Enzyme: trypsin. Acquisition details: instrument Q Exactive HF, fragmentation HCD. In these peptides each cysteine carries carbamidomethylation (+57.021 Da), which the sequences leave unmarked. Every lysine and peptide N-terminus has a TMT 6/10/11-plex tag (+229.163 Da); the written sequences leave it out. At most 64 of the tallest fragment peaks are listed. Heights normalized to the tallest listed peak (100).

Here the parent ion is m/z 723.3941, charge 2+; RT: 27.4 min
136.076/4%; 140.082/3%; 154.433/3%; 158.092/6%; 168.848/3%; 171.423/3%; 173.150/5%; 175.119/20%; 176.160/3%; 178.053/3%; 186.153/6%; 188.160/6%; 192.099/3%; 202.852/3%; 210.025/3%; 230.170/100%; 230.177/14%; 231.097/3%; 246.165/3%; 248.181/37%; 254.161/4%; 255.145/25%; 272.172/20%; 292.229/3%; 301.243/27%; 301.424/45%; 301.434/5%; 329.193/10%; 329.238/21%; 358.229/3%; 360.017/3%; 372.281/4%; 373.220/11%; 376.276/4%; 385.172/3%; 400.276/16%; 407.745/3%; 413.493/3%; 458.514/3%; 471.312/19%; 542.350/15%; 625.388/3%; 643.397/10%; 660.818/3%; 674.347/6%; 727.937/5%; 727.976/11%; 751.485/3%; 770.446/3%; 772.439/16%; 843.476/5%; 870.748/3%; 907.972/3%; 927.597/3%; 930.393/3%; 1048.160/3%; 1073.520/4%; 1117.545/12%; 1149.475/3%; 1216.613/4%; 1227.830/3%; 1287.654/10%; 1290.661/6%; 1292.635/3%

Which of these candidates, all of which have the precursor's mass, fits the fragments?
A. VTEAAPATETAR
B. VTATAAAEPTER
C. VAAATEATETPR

C: VAAATEATETPR. Matches among the b and y ions: 3 for A, 3 for B and 12 for C.

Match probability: 99%
Marked peaks: y1-NH3 at 158.092 | y1 at 175.119 | tag ion at 230.170 | y2-H2O at 254.161 | y2-NH3 at 255.145 | y2 at 272.172 | a1 at 301.243 | b1 at 329.238 | a2 at 372.281 | y3 at 373.220 | b2 at 400.276 | b3 at 471.312 | b4 at 542.350 | b5-H2O at 625.388 | b5 at 643.397 | y6 at 674.347 | b6 at 772.439 | b7 at 843.476 | y11 at 1117.545